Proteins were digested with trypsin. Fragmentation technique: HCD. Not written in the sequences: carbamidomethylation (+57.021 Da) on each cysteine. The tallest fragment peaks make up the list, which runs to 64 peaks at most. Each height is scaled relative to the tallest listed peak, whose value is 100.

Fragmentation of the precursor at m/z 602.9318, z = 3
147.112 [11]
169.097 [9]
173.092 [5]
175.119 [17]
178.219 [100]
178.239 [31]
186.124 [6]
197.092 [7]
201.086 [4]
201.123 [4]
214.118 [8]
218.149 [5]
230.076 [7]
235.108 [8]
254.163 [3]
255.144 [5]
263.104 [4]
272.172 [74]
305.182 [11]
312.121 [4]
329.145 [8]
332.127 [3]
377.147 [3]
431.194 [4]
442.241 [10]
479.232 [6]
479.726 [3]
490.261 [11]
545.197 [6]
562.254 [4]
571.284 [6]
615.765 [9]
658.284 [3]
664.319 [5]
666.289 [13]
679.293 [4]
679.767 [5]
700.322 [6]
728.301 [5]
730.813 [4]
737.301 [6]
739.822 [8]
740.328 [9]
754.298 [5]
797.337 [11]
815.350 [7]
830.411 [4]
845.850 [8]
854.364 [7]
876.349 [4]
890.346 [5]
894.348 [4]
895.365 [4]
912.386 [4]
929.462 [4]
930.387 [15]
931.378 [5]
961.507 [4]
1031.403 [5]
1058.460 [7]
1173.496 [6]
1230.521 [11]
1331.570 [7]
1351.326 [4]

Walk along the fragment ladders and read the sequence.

Precursor m/z 602.9318, charge 3+, neutral mass 1805.774 Da.

For the y series, read from the C-terminus and start from water plus a proton (19.018):
y1 147.112: +128.094 = K
y2 218.149: +71.037 = A
y3 305.182: +87.033 = S
y4 442.241: +137.059 = H
y5 571.284: +129.043 = E
y6 700.322: +129.038 = E
y7 815.350: +115.028 = D
y8 930.387: +115.037 = D
y10 1173.496: +243.109 = perhaps D + K, or G + W (order unknown)
y11 1230.521: +57.025 = G
y12 1331.570: +101.049 = T
Taking the last y ion from MH+ leaves 475.21 = a gap of unknown composition

b ladder, read from the N-terminal end, beginning with a proton (1.007):
b2 214.118: +213.111 = perhaps G + R, or N + V (order unknown)
b3 329.145: +115.027 = D

b 329.145 plus y 1331.570 differs from the neutral mass plus two protons by 147.07 = F

Putting the steps together: {213.111}DFTG{243.109}DDEEHSAK. This is not a full sequence.

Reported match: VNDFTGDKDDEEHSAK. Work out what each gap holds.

Gap 213.111 -> VN (213.111)
Gap 243.109 -> DK (243.122)
The whole peptide comes to 1805.770 Da, against 1805.774 measured.

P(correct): 99%
Fragment annotation: 930.39 [y8]; 666.29 [y12^2+]; 1230.52 [y11]; 797.34 [y14^2+]; 147.11 [y1]; 305.18 [y3]; 442.24 [y4]; 740.33 [y13^2+ isotope]; 615.77 [y11^2+]; 214.12 [b2]; 739.82 [y13^2+]; 845.85 [y15-NH3^2+]; 329.15 [b3]; 1331.57 [y12]; 854.36 [y15^2+]; 815.35 [y7]; 197.09 [b2-NH3]; 186.12 [a2]; 700.32 [y6]; 571.28 [y5]; 1173.50 [y10]; 218.15 [y2]; 201.12 [y2-NH3]; 730.81 [y13-H2O^2+]; 312.12 [b3-NH3]; 377.15 [internal-NDF]